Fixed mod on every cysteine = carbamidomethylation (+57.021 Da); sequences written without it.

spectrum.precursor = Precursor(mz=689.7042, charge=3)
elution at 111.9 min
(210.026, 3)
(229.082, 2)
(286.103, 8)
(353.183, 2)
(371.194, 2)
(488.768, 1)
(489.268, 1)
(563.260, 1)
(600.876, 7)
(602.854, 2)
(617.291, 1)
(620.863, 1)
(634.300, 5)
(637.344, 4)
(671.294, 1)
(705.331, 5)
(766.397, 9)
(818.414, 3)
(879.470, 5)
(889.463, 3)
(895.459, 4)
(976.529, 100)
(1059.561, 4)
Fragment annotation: {"y_4": 563.260, "y_5": 634.300, "y_6": 705.331, "y_7": 818.414, "y_8": 889.463, "y_10": 1059.561, "y_16++": 766.397, "b_10": 895.459}
Sequences that fit:
#1 HALITGGSTGIGLALAAECVR, 90%
Molecular formula: C88H151N27O28S
Theoretical neutral mass: 2066.0943 Da
Cleavages seen: 8 of 20
Order not shown by the fragments: H1-T5, G6-G10, G12-L13, E18-R21

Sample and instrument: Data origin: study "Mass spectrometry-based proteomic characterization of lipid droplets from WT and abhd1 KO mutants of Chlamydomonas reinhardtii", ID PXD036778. This sample is of Chlamydomonas reinhardtii origin. For digestion, trypsin was used. What were the spectra measured on? Q Exactive HF.